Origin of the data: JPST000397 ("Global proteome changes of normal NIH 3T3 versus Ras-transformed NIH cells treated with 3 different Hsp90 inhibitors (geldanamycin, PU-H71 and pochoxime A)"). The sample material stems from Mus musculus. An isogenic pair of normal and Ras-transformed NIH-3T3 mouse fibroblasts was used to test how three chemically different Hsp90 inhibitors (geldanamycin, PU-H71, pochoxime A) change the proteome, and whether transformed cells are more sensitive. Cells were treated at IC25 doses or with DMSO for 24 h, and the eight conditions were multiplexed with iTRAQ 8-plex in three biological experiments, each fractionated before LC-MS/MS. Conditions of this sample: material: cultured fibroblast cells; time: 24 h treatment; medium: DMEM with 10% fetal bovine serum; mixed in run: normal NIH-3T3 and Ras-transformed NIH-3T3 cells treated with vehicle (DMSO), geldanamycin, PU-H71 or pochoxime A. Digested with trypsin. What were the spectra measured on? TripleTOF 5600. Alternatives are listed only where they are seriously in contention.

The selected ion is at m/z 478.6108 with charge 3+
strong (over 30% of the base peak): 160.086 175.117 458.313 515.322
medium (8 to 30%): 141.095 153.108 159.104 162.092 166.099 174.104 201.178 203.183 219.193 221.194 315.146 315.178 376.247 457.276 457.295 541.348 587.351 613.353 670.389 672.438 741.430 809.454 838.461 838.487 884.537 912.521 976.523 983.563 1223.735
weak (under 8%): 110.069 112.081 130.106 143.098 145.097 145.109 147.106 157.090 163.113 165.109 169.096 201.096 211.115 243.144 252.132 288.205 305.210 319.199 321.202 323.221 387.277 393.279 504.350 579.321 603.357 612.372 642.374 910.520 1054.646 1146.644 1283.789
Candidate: [iTRAQ8plex]-ARPAM[Oxidation]EAVIR
Probability correct: 0.99
Elemental formula: C54[13C]7H108N19[15N]O17S
Matched intensity: 34%
Cleavages seen: 6 of 9
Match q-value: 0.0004
Protein: Protein Niban 2 (Niban2, Q8R1F1)
Taxon: Mus musculus
Measured neutral mass: 1432.811 Da
Peak assignments:
175.117 y1
288.205 y2
376.247 b1
387.277 y3
458.313 y4
504.350 a2
515.322 b2-NH3
587.351 y5
612.372 b3-NH3
670.389 y6-CH4SO
741.430 y7-CH4SO
838.487 y8-CH4SO
912.521 b6-CH4SO
976.523 b6
983.563 b7-CH4SO
1146.644 b8